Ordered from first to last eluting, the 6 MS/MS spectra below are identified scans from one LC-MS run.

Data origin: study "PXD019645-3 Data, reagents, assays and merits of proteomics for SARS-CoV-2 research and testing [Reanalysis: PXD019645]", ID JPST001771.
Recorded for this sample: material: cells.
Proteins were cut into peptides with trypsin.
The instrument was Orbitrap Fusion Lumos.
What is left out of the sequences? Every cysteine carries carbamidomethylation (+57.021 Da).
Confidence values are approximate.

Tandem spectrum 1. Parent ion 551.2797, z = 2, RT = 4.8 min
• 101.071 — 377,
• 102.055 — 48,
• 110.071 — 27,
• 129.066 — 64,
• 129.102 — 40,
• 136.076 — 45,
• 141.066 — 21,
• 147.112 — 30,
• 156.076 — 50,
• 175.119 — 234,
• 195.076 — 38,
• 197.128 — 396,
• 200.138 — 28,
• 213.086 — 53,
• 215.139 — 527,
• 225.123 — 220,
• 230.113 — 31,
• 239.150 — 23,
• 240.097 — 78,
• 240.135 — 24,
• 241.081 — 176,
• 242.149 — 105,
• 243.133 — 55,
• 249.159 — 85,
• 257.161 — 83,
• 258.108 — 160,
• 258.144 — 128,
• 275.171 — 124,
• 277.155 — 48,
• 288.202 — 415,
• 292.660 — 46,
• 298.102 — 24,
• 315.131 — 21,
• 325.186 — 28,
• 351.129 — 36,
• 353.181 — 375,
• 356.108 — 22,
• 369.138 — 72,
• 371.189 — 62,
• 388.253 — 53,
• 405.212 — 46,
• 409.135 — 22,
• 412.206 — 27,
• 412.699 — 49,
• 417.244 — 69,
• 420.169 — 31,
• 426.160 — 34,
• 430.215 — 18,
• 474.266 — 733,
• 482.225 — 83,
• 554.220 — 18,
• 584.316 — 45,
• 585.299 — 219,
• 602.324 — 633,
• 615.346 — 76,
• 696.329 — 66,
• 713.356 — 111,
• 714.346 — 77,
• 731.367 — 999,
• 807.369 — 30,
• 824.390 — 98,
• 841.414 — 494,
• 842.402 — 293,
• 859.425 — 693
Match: ELQEQGEIR, probability 0.99
Mass error: -1.2 ppm
Bonds covered: 7 of 8
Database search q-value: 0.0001
Annotation: y1 at 175.119, y2 at 288.202, y3 at 417.244, y4 at 474.266, y5 at 602.324, y6 at 731.367, y7 at 859.425, y7^2+ at 430.215, b2 at 243.133, b3 at 371.189, y5-H2O at 584.316, y5-NH3 at 585.299, y5-H2O^2+ at 292.660, y6-H2O at 713.356, y6-NH3 at 714.346, y7-H2O at 841.414, y7-NH3 at 842.402, b2-H2O at 225.123, b3-H2O at 353.181, b4-H2O at 482.225, a1 at 102.055, a2 at 215.139, internal QE-CO at 230.113, internal QE-H2O at 240.097, internal LQ at 242.149, internal QE at 258.108, internal EQG at 315.131, imm(Q) at 101.071

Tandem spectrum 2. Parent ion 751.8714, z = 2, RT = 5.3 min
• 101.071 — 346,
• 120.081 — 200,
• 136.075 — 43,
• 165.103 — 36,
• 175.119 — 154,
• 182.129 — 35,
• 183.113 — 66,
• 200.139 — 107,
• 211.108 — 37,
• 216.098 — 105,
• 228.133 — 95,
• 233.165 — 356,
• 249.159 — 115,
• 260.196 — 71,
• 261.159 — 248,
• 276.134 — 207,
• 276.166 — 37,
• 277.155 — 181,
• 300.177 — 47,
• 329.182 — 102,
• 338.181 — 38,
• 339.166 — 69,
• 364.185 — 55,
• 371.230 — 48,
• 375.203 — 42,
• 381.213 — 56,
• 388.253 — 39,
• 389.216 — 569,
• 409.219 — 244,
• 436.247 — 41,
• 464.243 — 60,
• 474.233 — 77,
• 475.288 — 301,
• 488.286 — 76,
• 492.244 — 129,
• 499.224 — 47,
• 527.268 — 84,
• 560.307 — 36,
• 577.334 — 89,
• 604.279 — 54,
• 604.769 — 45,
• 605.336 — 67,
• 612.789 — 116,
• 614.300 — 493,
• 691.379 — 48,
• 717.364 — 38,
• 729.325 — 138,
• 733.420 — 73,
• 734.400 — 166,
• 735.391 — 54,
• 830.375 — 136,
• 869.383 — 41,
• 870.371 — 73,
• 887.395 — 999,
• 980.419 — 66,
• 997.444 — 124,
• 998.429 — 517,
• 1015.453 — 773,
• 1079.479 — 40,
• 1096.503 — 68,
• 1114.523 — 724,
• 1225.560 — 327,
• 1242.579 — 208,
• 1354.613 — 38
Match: LFQVQGTDSHNTR, probability 0.99
Mass error: +0.6 ppm
Bonds covered: 10 of 12
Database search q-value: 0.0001
Annotation: y1 at 175.119, y2 at 276.166, y4 at 527.268, y5 at 614.300, y6 at 729.325, y7 at 830.375, y8 at 887.395, y9 at 1015.453, y10 at 1114.523, y11 at 1242.579, b2 at 261.159, b3 at 389.216, b4 at 488.286, y8-H2O at 869.383, y8-NH3 at 870.371, y9-H2O at 997.444, y9-NH3 at 998.429, y9-H2O^2+ at 499.224, y11-NH3 at 1225.560, y11-H2O^2+ at 612.789, b10-NH3 at 1096.503, a2 at 233.165, internal QV-CO at 200.139, internal NT at 216.098, internal QV at 228.133, internal FQ at 276.134, internal FQV at 375.203, imm(Q) at 101.071, imm(F) at 120.081

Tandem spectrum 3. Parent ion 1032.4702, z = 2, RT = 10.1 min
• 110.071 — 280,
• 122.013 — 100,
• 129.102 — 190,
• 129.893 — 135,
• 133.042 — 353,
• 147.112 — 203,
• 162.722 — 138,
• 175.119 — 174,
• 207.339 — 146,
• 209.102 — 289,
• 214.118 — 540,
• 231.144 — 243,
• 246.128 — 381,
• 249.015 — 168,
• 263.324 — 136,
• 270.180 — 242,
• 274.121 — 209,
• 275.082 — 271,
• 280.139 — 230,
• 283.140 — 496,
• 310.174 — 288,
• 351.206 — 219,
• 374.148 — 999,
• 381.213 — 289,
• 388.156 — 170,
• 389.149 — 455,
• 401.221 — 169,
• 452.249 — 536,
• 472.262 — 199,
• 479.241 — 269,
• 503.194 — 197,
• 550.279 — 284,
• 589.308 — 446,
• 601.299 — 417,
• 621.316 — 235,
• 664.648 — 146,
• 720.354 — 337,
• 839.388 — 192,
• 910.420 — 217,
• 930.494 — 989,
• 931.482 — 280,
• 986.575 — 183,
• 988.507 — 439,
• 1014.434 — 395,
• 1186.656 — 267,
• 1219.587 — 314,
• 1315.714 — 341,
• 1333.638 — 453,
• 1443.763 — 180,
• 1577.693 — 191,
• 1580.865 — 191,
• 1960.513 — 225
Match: VNCLDENGMTPLMHAAYK, probability 0.99
Mass error: -0.8 ppm
Bonds covered: 12 of 17
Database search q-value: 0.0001
Annotation: y1 at 147.112, y2 at 310.174, y3 at 381.213, y4 at 452.249, y5 at 589.308, y6 at 720.354, y8 at 930.494, y11 at 1219.587, y12 at 1333.638, y14 at 1577.693, b2 at 214.118, b3 at 374.148, y1-H2O at 129.102, y11-H2O^2+ at 601.299, internal HA at 209.102, internal CL-CO at 246.128, internal CL at 274.121, internal NC at 275.082, internal HAA at 280.139, internal CLD at 389.149, internal PLMH at 479.241, internal NCLD at 503.194, internal PLMHA at 550.279, internal PLMHAA at 621.316, imm(H) at 110.071, imm(C(cam)) at 133.042

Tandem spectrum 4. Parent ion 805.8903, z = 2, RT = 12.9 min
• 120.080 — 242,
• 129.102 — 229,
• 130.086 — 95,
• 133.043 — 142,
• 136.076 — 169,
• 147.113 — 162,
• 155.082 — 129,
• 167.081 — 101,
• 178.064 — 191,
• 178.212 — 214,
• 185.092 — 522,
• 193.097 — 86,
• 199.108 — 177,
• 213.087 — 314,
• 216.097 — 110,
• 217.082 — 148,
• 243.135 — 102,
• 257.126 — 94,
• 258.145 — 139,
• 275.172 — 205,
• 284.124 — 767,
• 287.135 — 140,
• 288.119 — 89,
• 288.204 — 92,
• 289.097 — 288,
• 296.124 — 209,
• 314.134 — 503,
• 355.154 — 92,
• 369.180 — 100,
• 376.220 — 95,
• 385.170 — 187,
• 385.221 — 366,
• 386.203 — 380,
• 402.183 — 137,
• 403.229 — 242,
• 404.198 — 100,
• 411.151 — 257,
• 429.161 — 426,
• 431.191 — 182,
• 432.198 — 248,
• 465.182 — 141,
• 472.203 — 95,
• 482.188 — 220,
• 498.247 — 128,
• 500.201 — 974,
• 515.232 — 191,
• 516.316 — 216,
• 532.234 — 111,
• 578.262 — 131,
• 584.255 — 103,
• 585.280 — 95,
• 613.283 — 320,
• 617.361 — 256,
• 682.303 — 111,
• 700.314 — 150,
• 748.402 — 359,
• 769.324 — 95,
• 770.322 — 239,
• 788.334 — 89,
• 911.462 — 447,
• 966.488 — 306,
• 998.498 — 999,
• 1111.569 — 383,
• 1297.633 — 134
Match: DPTDALSYMTIQQK, probability 0.99
Mass error: +0.2 ppm
Bonds covered: 12 of 13
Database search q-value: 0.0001
Annotation: y1 at 147.113, y2 at 275.172, y3 at 403.229, y4 at 516.316, y5 at 617.361, y6 at 748.402, y7 at 911.462, y8 at 998.498, y9 at 1111.569, y11 at 1297.633, b2 at 213.087, b3 at 314.134, b4 at 429.161, b5 at 500.201, b6 at 613.283, b7 at 700.314, y1-H2O at 129.102, y1-NH3 at 130.086, y2-NH3 at 258.145, y3-H2O at 385.221, y3-NH3 at 386.203, b3-H2O at 296.124, b4-H2O at 411.151, b5-H2O at 482.188, b7-H2O at 682.303, a2 at 185.092, a5 at 472.203, internal PT at 199.108, internal TD at 217.082, internal QQ at 257.126, internal TDA at 288.119, internal PTDA at 385.170, imm(Y) at 136.076

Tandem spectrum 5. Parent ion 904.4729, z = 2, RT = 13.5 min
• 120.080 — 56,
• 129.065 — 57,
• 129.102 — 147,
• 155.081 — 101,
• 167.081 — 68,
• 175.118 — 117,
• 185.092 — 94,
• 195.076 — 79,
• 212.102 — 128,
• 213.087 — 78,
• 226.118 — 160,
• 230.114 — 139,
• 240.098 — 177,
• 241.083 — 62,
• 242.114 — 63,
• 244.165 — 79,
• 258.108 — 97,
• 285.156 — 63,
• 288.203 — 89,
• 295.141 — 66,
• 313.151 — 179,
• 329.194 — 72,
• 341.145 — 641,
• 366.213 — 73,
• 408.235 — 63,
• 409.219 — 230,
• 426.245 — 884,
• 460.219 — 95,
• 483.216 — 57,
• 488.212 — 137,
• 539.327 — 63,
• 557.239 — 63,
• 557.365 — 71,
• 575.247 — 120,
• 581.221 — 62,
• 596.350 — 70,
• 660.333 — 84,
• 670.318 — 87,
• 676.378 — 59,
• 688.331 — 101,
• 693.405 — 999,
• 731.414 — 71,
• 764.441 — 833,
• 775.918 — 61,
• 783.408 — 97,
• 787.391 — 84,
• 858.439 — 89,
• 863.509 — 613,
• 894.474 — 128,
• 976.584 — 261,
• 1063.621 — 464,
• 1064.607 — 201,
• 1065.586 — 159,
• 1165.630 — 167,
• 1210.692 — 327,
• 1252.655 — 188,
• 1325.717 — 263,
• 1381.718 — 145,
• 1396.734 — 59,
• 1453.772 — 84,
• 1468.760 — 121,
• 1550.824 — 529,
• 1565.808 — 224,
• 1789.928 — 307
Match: QEPGADFSLVAPGLPPGR, probability 0.99
Mass error: +2.7 ppm
Bonds covered: 14 of 17
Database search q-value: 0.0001
Annotation: y1 at 175.118, y3 at 329.194, y4 at 426.245, y5 at 539.327, y6 at 596.350, y7 at 693.405, y8 at 764.441, y9 at 863.509, y10 at 976.584, y11 at 1063.621, y12 at 1210.692, y13 at 1325.717, y15 at 1453.772, y16 at 1550.824, y16^2+ at 775.918, b2 at 258.108, b5 at 483.216, y4-H2O at 408.235, y4-NH3 at 409.219, y7-NH3 at 676.378, b2-H2O at 240.098, b2-NH3 at 241.083, b6-NH3 at 581.221, a2 at 230.114, internal GA at 129.065, internal PG at 155.081, internal PGA at 226.118, internal PGAD at 341.145, internal PGADF at 488.212, internal PGADFS at 575.247, imm(F) at 120.080

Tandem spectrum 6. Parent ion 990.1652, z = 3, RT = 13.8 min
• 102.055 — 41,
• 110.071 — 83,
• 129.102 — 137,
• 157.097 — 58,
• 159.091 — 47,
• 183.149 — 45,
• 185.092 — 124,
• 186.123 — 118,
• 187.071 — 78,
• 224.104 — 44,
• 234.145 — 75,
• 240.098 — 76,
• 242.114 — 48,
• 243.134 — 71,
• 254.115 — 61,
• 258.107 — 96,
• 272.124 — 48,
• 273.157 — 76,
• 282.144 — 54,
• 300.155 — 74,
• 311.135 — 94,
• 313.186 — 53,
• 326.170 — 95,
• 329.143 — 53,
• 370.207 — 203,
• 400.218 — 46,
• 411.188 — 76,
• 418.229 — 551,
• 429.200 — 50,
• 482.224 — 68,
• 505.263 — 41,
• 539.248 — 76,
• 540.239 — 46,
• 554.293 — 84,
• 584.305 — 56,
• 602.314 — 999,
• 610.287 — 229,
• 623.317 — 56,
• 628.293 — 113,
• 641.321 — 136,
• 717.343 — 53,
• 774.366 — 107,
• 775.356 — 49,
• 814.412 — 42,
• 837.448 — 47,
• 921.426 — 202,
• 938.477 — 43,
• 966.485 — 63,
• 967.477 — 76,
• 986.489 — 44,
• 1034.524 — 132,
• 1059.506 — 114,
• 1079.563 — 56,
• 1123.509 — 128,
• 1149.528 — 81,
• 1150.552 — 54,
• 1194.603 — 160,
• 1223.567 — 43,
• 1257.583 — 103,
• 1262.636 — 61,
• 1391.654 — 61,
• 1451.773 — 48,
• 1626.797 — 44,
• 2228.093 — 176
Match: EGLEQALPSGKPSSPVELDLFGDPSPSSK, probability 0.99
Mass error: +0.8 ppm
Bonds covered: 16 of 28
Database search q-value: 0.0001
Annotation: y2 at 234.145, y4 at 418.229, y5 at 505.263, y6 at 602.314, y7 at 717.343, y8 at 774.366, y9 at 921.426, y10 at 1034.524, y11 at 1149.528, y12 at 1262.636, y13 at 1391.654, y22 at 2228.093, b2 at 187.071, b3 at 300.155, b4 at 429.200, b6 at 628.293, y1-H2O at 129.102, y4-H2O at 400.218, y6-H2O at 584.305, b3-H2O at 282.144, b4-H2O at 411.188, b5-H2O at 539.248, b5-NH3 at 540.239, b6-H2O at 610.287, a1 at 102.055, internal PS-CO at 157.097, internal PS at 185.092, internal GK at 186.123, internal PSG-H2O at 224.104, internal EQ-H2O at 240.098, internal PSG at 242.114, internal LE at 243.134, internal PSS-H2O at 254.115, internal EQ at 258.107, internal PSS at 272.124, internal SGK at 273.157, internal EQA-H2O at 311.135, internal QAL at 313.186, internal PVE at 326.170, internal EQA at 329.143, internal PSGK at 370.207, internal PSGKPS at 554.293